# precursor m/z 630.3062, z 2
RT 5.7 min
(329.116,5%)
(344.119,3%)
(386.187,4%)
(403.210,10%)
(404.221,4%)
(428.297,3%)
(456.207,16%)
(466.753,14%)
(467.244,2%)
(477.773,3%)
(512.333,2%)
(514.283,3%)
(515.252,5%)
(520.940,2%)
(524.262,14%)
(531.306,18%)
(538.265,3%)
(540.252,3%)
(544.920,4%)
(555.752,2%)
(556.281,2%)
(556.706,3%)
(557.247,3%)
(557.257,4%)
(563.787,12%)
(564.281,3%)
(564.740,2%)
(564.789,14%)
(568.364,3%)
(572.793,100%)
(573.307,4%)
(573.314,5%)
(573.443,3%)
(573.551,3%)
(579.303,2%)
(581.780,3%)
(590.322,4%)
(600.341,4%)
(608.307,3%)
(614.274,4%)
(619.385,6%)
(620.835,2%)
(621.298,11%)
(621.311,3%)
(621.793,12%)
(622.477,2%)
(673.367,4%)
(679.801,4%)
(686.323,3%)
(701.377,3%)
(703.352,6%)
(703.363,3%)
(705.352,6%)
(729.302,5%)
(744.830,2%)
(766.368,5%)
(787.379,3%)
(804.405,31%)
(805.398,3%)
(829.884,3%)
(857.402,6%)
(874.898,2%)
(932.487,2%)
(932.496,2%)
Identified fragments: 403.21 (y3) | 531.31 (y4) | 703.35 (y6) | 804.41 (y7) | 932.50 (y8) | 466.75 (y8^2) | 524.26 (y9^2) | 572.79 (y10^2) | 456.21 (b4) | 557.26 (b5) | 614.27 (b6) | 729.30 (b7) | 857.40 (b8) | 386.19 (y3-NH3) | 514.28 (y4-NH3) | 686.32 (y6-NH3) | 787.38 (y7-NH3) | 515.25 (y9-H2O^2) | 563.79 (y10-H2O^2) | 564.28 (y10-NH3^2) | 621.30 (precursor-H2O^2) | 621.79 (precursor-NH3^2)
Interpretation: DPDKTGDKPRM
Posterior probability: 99%
Mods: none | Formula: C51H86N16O19S | Monoisotopic mass: 1258.5976 Da | Share of listed intensity explained: 66% | Bonds covered: 8 of 10 | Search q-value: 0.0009 | Organism: Mus musculus

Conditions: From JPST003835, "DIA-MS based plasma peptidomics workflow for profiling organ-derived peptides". The origin of the sample is Mus musculus. Sample conditions: material: kidney; extract: endogenous peptide extract. No protease digestion was performed before the peptides were measured. Spectra were acquired on timsTOF HT.